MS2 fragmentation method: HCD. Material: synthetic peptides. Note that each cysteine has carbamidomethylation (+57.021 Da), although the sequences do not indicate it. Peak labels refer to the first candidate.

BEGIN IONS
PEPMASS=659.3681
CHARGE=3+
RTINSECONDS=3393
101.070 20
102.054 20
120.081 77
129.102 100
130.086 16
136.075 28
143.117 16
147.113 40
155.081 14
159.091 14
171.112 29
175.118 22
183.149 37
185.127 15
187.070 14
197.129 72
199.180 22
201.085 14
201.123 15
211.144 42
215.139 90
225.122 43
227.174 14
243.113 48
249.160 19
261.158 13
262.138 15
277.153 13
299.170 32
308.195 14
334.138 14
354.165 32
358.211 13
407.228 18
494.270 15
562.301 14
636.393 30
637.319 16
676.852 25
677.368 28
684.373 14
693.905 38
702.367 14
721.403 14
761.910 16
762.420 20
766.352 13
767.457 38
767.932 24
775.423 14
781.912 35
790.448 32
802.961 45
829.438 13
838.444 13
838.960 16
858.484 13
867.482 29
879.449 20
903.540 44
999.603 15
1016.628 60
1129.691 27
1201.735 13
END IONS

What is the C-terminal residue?
That is lysine (K).

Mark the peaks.
y1+ +K at 147.113, y3+ +PY at 407.228, y5+ +RN at 677.368, y6+ +I at 790.448, y7+ +L at 903.540, y8+ +L at 1016.628, y9+ +I at 1129.691, y11++ +AA at 636.393, y12++ +D at 693.905, y14++ +AF at 802.961, y15++ +E at 867.482, y1-H2O+ at 129.102, y1-NH3+ at 130.086, y8-NH3+ at 999.603, y15-H2O++ at 858.484, b2-H2O+ at 225.122, b3-H2O+ at 354.165, a1+ at 102.054, a2+ at 215.139, AI internal at 185.127, DA internal at 187.070, IL-CO internal at 199.180, EA internal at 201.085, IL internal at 227.174, AFD internal at 334.138, F immonium at 120.081, Y immonium at 136.075

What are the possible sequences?
EIEAFDAAILLIRNPYK, confident, 99%

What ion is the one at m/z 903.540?
The ion at m/z 903.540 is y7+, corresponding to the last 7 residues (LIRNPYK), charge 1+.

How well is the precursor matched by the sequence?
Theoretical m/z = 659.3666, thus error = +2.3 ppm.